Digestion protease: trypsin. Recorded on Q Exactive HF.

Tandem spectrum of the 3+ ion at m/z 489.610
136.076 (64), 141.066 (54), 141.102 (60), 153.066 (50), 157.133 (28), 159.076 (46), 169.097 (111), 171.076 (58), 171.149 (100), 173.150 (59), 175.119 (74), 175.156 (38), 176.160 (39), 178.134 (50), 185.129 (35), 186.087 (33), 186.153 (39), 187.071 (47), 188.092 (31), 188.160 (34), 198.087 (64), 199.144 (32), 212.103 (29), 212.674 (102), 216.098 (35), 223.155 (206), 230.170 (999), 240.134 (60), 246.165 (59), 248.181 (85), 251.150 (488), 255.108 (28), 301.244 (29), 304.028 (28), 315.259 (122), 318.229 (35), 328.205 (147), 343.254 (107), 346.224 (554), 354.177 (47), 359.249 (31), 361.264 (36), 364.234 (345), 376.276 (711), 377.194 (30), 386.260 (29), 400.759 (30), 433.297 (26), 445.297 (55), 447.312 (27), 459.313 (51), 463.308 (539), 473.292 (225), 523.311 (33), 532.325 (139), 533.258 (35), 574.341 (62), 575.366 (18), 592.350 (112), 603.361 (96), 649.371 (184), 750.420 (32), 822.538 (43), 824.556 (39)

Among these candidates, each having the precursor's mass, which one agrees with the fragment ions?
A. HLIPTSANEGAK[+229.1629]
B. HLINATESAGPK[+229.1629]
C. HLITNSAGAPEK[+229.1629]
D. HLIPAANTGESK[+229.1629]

D

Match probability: 99%
Fragment ions: 376.28 y1 | 463.31 y2 | 592.35 y3 | 649.37 y4 | 750.42 y5 | 251.15 b2 | 364.23 b3 | 532.33 b5 | 603.36 b6 | 359.25 y1-NH3 | 445.30 y2-H2O | 574.34 y3-H2O | 346.22 b3-H2O | 223.16 a2 | 575.37 a6 | 141.07 int. TG-H2O | 141.10 int. PA-CO | 159.08 int. TG | 169.10 int. PA | 186.09 int. AN | 187.07 int. GE | 198.09 int. NT-H2O | 216.10 int. NT | 240.13 int. PAA | 354.18 int. PAAN | 230.17 cleaved tag